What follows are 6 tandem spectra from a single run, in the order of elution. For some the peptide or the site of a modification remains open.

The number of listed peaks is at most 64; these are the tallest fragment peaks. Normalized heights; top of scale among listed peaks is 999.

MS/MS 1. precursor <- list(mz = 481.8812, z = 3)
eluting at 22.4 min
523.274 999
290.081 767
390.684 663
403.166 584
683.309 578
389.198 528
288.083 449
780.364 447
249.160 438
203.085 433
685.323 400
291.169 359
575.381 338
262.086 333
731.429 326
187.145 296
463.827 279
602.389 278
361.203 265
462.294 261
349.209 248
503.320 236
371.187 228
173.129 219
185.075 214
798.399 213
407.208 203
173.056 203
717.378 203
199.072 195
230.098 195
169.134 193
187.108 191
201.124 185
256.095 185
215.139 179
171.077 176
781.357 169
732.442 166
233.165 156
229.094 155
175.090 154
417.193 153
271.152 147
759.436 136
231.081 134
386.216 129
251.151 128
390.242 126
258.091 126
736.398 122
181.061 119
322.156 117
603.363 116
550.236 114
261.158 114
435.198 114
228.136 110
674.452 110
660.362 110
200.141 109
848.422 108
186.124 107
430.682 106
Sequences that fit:
1. C[+57.0215]ELFNPC[+57.0215]GGRPH - secure
Labelled peaks: y5 at 523.274, y6 at 683.309, y7 at 780.364, y7++ at 390.684, b2 at 290.081, b3 at 403.166, b4 at 550.236, a2 at 262.086, internal-GGR at 271.152

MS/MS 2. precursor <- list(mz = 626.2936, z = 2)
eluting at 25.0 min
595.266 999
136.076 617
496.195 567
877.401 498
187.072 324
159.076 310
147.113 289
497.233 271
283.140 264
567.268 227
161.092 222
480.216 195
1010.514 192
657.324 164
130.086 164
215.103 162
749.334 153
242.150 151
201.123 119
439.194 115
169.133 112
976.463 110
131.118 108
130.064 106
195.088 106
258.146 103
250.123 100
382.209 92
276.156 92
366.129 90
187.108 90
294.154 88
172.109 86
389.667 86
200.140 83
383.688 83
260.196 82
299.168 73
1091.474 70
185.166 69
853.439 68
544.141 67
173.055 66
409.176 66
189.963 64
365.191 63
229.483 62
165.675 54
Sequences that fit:
1. DWHGVPGQVDAA - secure
Labelled peaks: y2 at 161.092, y7 at 657.324, b4 at 496.195, b5 at 595.266, b7 at 749.334, b8 at 877.401, b8++ at 439.194, b9 at 976.463, b10 at 1091.474, b9-NH3++ at 480.216, a5 at 567.268, internal-PGQ at 283.140, internal-HGV at 294.154, internal-VPGQ at 382.209, internal-PGQVD at 497.233

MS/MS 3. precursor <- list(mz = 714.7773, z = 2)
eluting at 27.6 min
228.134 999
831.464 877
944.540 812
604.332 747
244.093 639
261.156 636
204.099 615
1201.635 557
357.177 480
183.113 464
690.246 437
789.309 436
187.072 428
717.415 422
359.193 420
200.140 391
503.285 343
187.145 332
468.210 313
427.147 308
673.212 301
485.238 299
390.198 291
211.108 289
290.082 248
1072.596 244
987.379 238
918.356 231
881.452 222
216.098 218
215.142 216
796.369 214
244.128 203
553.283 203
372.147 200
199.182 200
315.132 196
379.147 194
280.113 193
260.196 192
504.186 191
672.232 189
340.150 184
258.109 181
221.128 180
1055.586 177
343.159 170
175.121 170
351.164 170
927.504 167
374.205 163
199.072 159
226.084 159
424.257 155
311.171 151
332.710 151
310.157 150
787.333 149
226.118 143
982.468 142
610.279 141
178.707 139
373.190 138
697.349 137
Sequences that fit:
1. QDAEMDVEC[+57.0215]FAN - secure
Labelled peaks: y2 at 204.099, y3 at 351.164, b2 at 244.093, b3 at 315.132, b6 at 690.246, b7 at 789.309, b8 at 918.356, y2-NH3 at 187.072, b2-H2O at 226.084, b4-NH3 at 427.147, b6-H2O at 672.232, b6-NH3 at 673.212, a2 at 216.098, internal-C[+57.0215]FA at 379.147

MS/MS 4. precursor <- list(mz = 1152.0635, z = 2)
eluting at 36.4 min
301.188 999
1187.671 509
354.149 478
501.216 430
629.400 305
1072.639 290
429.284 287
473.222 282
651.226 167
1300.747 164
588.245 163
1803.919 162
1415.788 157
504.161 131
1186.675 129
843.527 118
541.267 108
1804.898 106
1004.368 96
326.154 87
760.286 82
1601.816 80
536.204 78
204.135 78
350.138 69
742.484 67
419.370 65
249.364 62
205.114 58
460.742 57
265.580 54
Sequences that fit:
1. C[+39.9949]PIFSDGEDINGTATISLKPGK - favoured
Labelled peaks: y2 at 204.135, y3 at 301.188, y4 at 429.284, y6 at 629.400, y7 at 742.484, y8 at 843.527, y11 at 1072.639, y12 at 1186.675, b3 at 354.149, b4 at 501.216, b5 at 588.245, b9 at 1004.368, a3 at 326.154, a4 at 473.222, internal-FSD at 350.138

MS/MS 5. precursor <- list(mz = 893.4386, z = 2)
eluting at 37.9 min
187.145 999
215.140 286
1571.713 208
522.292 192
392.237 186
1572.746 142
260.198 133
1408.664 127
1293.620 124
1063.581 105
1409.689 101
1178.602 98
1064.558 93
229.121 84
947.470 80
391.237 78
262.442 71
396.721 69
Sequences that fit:
1. TIYDN[+0.9840]DNNSLIDFIK - probable
Labelled peaks: y2 at 260.198, y4 at 522.292, y9 at 1063.581, y10 at 1178.602, y11 at 1293.620, y12 at 1408.664, y13 at 1571.713, b2 at 215.140, a2 at 187.145, internal-ID at 229.121

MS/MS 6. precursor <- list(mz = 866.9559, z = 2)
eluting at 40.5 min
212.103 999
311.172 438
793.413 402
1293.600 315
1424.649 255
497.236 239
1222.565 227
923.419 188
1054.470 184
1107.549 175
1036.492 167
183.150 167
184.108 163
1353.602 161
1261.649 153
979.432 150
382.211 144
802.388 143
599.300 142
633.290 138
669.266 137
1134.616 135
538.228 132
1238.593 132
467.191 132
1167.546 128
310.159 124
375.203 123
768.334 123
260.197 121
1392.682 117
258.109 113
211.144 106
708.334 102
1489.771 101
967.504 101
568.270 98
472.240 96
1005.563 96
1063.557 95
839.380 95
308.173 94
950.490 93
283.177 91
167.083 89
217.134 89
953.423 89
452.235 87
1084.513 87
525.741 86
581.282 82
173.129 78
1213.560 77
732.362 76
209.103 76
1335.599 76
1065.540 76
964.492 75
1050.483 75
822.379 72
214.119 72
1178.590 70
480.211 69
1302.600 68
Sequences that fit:
1. FPK[+226.0776]EEINELFLK - outside chance
Labelled peaks: y2 at 260.197, y8 at 1005.563, y9 at 1134.616, y11++ at 793.413, b3 at 599.300, b7 at 1084.513, b8 at 1213.560, b5-H2O at 839.380, a2 at 217.134

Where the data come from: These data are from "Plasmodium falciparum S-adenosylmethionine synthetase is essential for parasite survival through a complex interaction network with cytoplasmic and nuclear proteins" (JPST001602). Sample conditions: organism: Plasmodium falciparum; strain: NF54; extract: streptavidin pull-down of biotinylated proteins; method: nanoLC-MS/MS Orbitrap Exploris 480 DDA positive mode. Proteolysis: trypsin. Spectra were acquired by HCD fragmentation.